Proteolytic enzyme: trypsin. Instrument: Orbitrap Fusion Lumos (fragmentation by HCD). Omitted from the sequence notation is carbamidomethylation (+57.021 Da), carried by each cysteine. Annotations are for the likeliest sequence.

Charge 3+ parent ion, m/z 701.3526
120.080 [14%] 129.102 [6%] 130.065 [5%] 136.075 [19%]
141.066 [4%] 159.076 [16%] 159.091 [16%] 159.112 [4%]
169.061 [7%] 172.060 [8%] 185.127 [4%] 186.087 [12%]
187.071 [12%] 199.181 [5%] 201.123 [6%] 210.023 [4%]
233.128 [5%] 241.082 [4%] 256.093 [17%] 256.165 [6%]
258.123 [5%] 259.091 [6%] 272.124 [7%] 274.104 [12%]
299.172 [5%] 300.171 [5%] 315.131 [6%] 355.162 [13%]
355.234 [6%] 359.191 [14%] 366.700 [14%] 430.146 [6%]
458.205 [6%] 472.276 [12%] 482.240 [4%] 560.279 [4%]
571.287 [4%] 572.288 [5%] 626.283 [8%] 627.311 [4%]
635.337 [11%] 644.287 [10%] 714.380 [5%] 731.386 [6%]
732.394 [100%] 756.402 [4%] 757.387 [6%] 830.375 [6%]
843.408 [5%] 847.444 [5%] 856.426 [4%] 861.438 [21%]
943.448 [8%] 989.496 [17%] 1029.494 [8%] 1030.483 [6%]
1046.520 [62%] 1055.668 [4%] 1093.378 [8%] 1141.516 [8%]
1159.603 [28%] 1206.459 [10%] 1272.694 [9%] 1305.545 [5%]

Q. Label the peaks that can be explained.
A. 136.08 is imm(Y); 159.08 is a(2); 159.09 is imm(W); 169.06 is b(2)-H2O; 185.13 is y(1); 186.09 is int(GQ); 187.07 is b(2); 201.12 is int(LS); 256.09 is b(3)-H2O; 258.12 is int(AW); 272.12 is int(AEA); 274.10 is b(3); 299.17 is int(LGQ); 300.17 is int(WL); 315.13 is int(GQE); 355.16 is b(4)-H2O; 359.19 is y(3); 366.70 is y(6)++; 458.21 is int(AEAW); 472.28 is y(4); 626.28 is b(7)-H2O; 635.34 is y(5); 644.29 is b(7); 714.38 is y(6)-H2O; 732.39 is y(6); 756.40 is y(13)-H2O++; 830.38 is b(8); 856.43 is y(15)-H2O++; 861.44 is y(7); 943.45 is b(9); 989.50 is y(8); 1029.49 is y(9)-NH3; 1046.52 is y(9); 1159.60 is y(10); 1272.69 is y(11)

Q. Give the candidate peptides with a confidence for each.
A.
1) DASVAEAWLLGQEPYLSSR[Label:13C(6)15N(4)]: 0.99